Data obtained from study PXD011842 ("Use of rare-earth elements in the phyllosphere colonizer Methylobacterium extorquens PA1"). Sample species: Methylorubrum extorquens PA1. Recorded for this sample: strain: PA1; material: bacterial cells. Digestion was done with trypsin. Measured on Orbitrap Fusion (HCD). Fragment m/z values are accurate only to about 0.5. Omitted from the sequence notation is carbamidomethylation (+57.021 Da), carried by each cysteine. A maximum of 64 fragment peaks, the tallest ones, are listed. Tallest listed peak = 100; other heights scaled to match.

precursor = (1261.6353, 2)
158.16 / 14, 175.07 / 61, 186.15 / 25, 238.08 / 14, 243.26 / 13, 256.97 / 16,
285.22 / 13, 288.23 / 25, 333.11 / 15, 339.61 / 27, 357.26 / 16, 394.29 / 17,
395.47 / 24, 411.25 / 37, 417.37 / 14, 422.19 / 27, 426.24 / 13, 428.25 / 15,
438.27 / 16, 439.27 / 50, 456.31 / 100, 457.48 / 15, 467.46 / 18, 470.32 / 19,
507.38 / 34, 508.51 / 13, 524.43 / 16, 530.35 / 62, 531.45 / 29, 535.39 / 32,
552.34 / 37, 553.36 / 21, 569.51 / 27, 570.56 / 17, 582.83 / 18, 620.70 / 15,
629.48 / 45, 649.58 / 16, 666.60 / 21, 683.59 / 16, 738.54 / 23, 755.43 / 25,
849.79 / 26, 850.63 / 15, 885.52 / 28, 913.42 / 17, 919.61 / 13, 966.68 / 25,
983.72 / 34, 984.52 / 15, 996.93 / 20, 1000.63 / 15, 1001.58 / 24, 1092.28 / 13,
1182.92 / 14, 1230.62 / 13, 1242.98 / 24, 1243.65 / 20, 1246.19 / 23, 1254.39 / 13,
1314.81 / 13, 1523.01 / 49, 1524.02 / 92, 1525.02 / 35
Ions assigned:
m/z 175.07: y1 +R
m/z 288.23: y2 +L
m/z 530.35: y4 +NQ
m/z 629.48: y5 +V
m/z 849.79: y7 +GY
m/z 1523.01: y13
m/z 243.26: b3 +GNA
m/z 357.26: b4 +N
m/z 456.31: b5 +V
m/z 569.51: b6 +I
m/z 683.59: b7 +N
m/z 1000.63: b10 +AM[+15.9949]V
m/z 158.16: y1-NH3
m/z 438.27: b5-H2O
m/z 439.27: b5-NH3
m/z 552.34: b6-NH3
m/z 666.60: b7-NH3
m/z 983.72: b10-NH3
m/z 428.25: a5
m/z 457.48: b5 M+1
m/z 531.45: y4 M+1
m/z 850.63: y7 M+1
m/z 984.52: b10-NH3 M+1
Peptide call: GNANVINAM[+15.9949]VPLANMFGYVNQLR
How sure: low
Alternative assignments: GNANVINAMVPLANM[+15.9949]FGYVNQLR [very low]
Positional isomers that this scan does not fully resolve.
Organism: Methylorubrum extorquens
Observed mass: 2521.256 Da